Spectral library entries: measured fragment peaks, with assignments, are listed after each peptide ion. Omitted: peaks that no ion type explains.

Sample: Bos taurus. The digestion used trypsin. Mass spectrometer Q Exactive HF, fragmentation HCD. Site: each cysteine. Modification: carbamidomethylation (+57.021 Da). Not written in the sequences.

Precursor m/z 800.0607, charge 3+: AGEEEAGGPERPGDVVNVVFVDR
175.119 21 y1
389.213 33 y3
536.280 17 y4
635.344 17 y5
848.458 20 y7
849.448 29 y15²⁺
877.961 24 y16²⁺
878.462 32 y16²⁺ M+1
906.474 100 y17²⁺
941.996 73 y18²⁺
1006.502 40 y19²⁺
1071.029 20 y20²⁺
Confidence in the match: 98%

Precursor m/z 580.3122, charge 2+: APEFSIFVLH
141.102 42 a2
156.077 100 y1
169.097 45 b2
199.107 23 internal PE-CO
201.122 16 internal SI
213.159 8 internal VL
227.102 55 internal PE
269.161 53 y2
280.129 9 b3-H2O
298.139 26 b3
348.191 14 internal FSI
368.228 20 y3
374.171 25 internal PEF
447.259 11 internal SIFV
515.297 29 y4
535.788 8 y9-H2O²⁺
544.792 41 y9²⁺
628.388 12 y5
715.416 34 y6
862.484 37 y7
973.517 7 y8-H2O
991.527 34 y8
Confidence in the match: 99%

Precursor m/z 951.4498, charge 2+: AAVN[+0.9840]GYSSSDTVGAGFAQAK
143.081 14 b2
218.151 16 y2
242.151 10 b3
272.125 8 internal VN[+0.9840]G
286.140 9 internal AVN[+0.9840]
329.185 8 y3-NH3
336.119 9 internal N[+0.9840]GY
346.210 10 y3
357.178 16 b4
414.201 8 b5
417.247 20 y4
564.313 10 y5
621.337 41 y6
692.378 22 y7
749.394 100 y8
848.469 29 y9
880.416 10 y18²⁺
949.511 29 y10
1064.544 24 y11
1135.477 7 b12-H2O
1151.584 39 y12
1238.602 51 y13
1325.633 76 y14
1488.704 20 y15
1545.735 26 y16
1660.750 14 y17
Confidence in the match: 99%

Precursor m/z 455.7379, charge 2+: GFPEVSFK
147.113 26 y1
177.102 81 a2
353.692 100 y6²⁺
381.214 12 y3
480.281 23 y4
609.323 14 y5
706.377 71 y6
Confidence in the match: 99%